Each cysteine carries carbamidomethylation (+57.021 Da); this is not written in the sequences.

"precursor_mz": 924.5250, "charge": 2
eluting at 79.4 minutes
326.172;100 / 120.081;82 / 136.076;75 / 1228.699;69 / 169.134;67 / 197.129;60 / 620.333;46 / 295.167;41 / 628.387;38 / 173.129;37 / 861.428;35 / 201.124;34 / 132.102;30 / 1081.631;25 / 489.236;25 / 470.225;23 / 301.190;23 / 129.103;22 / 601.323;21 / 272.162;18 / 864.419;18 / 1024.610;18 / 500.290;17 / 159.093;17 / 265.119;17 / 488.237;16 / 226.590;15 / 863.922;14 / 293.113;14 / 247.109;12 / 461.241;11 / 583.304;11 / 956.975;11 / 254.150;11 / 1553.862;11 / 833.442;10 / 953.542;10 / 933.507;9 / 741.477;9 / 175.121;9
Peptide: SLASEIKPVVGFPVEYL
Conf.: highly likely, 90%
Competing matches: none close
Chemical formula: C88H138N18O25
Calculated monoisotopic mass: 1847.0081 Da
Explained intensity: 76%
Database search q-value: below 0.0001
Stretches of unproven order: S1-L2, S4-E5, K7-V10, P13-E15
Annotated peaks:
326.172;100 int(PVE) / 120.081;82 imm(F) / 136.076;75 imm(Y) / 1228.699;69 b12 / 169.134;67 int(PV-CO) / 197.129;60 int(PV) / 620.333;46 y5 / 295.167;41 y2 / 628.387;38 none / 173.129;37 a2 / 861.428;35 none / 201.124;34 b2 / 132.102;30 y1 / 1081.631;25 b11 / 489.236;25 int(PVEY) / 470.225;23 b5-H2O / 301.190;23 none / 129.103;22 none / 601.323;21 b6 / 272.162;18 b3 / 864.419;18 none / 1024.610;18 b10 / 500.290;17 int(PVVGF) / 159.093;17 none / 265.119;17 int(EY-CO) / 488.237;16 b5 / 226.590;15 none / 863.922;14 none / 293.113;14 int(EY) / 247.109;12 none / 461.241;11 none / 583.304;11 none / 956.975;11 none / 254.150;11 b3-H2O / 1553.862;11 b15 / 833.442;10 none / 953.542;10 none / 933.507;9 none / 741.477;9 none / 175.121;9 none

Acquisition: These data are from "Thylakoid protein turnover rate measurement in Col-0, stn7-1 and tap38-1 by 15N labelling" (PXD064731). organism=Arabidopsis thaliana. Enzymatic digestion was performed using trypsin. Fragmentation: HCD; instrument: Orbitrap Exploris 240.